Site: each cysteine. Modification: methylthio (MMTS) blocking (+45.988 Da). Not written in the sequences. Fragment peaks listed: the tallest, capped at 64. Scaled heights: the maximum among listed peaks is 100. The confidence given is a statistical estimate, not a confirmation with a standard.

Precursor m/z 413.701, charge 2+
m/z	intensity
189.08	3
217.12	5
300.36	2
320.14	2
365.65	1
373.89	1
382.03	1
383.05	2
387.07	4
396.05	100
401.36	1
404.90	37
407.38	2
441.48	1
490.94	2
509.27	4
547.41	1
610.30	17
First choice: DTTTNFK (prob. 90%)
Chemical formula: C35H55N9O14 | Protein: Uncharacterized protein (BEMITA_LOCUS4709, A0A9P0EZE2) | Residues: 20-26 | Organism: Bemisia tabaci | Measured neutral mass: 825.387 Da
Labelled peaks:
| m/z | ion |
|---|---|
| 189.08 | a2 |
| 217.12 | b2 |
| 404.90 | precursor-H2O++ |
| 509.27 | y4 |
| 610.30 | y5 |

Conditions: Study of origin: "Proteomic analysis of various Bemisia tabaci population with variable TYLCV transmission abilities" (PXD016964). The sample was prepared from Bemisia tabaci. Proteolysis was carried out with trypsin. Instrument: LTQ Orbitrap Velos. Expect fragment mass errors of up to 0.5 m/z.